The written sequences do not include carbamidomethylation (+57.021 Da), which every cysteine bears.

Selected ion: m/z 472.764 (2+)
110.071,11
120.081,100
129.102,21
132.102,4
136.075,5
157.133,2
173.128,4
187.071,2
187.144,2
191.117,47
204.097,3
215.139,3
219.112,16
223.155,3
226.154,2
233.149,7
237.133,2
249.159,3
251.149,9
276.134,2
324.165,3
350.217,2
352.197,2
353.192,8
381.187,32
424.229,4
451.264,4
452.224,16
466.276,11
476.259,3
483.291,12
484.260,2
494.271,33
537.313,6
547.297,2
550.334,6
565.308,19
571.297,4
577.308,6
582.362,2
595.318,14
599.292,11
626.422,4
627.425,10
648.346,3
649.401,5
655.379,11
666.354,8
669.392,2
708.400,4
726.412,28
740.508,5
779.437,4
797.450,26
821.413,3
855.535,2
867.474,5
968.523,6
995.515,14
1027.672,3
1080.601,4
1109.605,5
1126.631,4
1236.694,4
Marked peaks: 110.07 H immonium, 120.08 F immonium, 132.10 y1, 191.12 a2, 215.14 y2-H2O, 219.11 b2, 223.16 internal-HI-CO, 233.15 y2, 237.13 internal-VH, 251.15 internal-HI, 276.13 b3, 324.17 internal-SVH, 350.22 internal-VHI, 352.20 internal-HIT, 381.19 internal-GSVH, 451.26 internal-VHIT, 483.29 y4, 571.30 a6, 582.36 y5, 599.29 b6, 669.39 y6, 708.40 y7-H2O, 726.41 y7, 779.44 y8-H2O, 797.45 y8
Candidates: {"FAGSVHITL": 0.99}
Chemical formula: C44H69N11O12 | Share of listed intensity explained: 56% | Bond coverage: 8 of 8 | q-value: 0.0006 | Order not shown by the fragments: none

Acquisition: Experimental condition: organism: Homo sapiens infected with Mycobacterium bovis BCG; strain: THP-1; material: macrophage-like cells (PMA-differentiated); treatment: infection with BCG-GFP; extract: HLA class I-bound peptides (W6/32 immunoprecipitation); fraction: pooled even HPLC fractions. The peptides under study were measured in the absence of a protease digestion step. Analysis was carried out on Orbitrap Fusion Lumos.